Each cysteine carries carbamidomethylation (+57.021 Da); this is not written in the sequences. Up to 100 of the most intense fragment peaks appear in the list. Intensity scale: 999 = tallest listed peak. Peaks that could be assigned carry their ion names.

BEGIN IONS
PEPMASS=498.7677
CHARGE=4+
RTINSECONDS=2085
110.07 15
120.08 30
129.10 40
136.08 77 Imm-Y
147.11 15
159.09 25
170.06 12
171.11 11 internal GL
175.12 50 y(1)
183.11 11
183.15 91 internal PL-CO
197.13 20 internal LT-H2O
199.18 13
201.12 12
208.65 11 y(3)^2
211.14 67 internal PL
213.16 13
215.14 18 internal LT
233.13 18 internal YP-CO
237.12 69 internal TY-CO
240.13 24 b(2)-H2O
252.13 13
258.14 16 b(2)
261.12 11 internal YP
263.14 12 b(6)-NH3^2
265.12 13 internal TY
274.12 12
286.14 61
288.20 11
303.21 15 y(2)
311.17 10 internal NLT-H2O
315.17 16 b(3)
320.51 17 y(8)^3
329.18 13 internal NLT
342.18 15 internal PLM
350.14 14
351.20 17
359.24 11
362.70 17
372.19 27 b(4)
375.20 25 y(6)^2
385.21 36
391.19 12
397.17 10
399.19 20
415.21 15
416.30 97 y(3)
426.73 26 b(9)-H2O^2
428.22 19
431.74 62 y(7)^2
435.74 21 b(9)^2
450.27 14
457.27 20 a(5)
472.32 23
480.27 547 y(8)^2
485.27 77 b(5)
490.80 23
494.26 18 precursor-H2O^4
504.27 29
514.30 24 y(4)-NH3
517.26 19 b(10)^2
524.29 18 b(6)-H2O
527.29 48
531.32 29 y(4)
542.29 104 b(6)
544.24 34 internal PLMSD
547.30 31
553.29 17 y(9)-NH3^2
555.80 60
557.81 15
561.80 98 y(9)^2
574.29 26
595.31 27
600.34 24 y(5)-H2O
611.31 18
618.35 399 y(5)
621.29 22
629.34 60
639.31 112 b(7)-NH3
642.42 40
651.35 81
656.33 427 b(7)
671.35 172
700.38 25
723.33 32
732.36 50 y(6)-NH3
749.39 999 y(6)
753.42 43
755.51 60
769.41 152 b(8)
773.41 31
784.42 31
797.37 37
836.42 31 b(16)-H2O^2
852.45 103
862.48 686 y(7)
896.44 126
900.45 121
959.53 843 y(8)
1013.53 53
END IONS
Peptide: KEGGLGNLTYPLMSDLKR
How sure: secure
Could also be: none close
Modifications: none
Chemical formula: C87H146N24O27S
Theoretical neutral mass: 1991.0510 Da
Precursor error: -4.7 ppm
Matched intensity: 76%
Cleavages seen: 16 of 17
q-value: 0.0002

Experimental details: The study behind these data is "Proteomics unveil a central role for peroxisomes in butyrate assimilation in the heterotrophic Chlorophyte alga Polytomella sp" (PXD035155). Source organism: Polytomella sp. SAG 198.80. Recorded for this sample: strain: SAG 198.80; material: cells; medium: HBP medium with butyrate (1 gC/L); time: exponential growth phase. Digestion of the proteins employed trypsin. Acquisition instrument: Q Exactive HF.